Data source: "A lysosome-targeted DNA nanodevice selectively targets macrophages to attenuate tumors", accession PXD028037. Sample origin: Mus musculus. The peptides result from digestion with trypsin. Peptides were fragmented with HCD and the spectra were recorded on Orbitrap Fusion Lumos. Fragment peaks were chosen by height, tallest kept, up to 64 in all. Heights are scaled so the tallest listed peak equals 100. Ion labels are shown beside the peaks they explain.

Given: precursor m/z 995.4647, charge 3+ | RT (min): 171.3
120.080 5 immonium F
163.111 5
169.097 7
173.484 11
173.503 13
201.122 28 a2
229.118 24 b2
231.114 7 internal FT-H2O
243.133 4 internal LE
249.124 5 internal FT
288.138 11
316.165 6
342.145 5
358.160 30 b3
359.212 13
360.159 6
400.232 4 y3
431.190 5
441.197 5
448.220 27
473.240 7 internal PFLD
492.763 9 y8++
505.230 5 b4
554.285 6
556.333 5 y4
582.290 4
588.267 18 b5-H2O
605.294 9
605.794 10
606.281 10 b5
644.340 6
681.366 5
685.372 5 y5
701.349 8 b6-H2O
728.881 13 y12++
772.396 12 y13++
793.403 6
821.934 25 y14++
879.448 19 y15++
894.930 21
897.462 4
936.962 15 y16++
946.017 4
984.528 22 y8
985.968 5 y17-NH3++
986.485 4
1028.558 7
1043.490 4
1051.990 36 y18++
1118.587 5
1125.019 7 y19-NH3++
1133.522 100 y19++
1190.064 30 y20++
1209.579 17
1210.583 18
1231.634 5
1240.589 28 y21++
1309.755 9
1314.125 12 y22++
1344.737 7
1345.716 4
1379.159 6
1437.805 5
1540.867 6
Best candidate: DLEFTIYDDDDVSPFLDGLEERPQR
Probability: 99%
Other possibilities: none
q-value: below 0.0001
Species: Mus musculus
Stretches of unproven order: D1-L2, P14-D17, G18-E20, P23-R25